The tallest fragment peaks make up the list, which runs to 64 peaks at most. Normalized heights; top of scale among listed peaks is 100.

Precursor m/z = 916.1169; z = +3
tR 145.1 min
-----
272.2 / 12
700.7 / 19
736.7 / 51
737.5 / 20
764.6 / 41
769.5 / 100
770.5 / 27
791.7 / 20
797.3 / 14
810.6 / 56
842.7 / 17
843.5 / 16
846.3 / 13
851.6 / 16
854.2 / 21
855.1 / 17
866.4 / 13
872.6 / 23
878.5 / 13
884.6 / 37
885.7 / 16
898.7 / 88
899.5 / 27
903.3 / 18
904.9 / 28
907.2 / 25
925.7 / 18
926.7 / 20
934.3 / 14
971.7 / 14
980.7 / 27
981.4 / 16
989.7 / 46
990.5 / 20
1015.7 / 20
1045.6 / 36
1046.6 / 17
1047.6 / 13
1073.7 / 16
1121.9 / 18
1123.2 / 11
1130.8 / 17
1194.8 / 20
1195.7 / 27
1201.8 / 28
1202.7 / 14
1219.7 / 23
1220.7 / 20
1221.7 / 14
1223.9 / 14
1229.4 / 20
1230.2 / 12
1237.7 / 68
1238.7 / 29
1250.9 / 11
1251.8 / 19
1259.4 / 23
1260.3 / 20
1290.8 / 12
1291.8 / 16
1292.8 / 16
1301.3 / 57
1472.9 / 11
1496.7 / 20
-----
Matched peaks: y7 769.5, y8 898.7, y9 1045.6, y10 1219.7, y11 1290.8, b14(2+) 764.6, b15(2+) 851.6, b17(2+) 989.7, b19(2+) 1073.7, b20(2+) 1130.8, b21(2+) 1194.8, b17-H2O(2+) 980.7, b23-H2O(2+) 1291.8, y7 isotope 770.5, y8 isotope 899.5, y9 isotope 1046.6, y10 isotope 1220.7
Match: AYHEQLSVAEITNAC(pam)FEPANQLVK
Assignment confidence: 0.40

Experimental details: Organism of origin: Magallana gigas. Experimental condition: material: gill mitochondria; extract: phosphoprotein-enriched mitochondrial proteins. Proteolysis was carried out with trypsin. Fragmentation mode: CID. Fragments were measured at unit resolution, so match them within 0.5 m/z.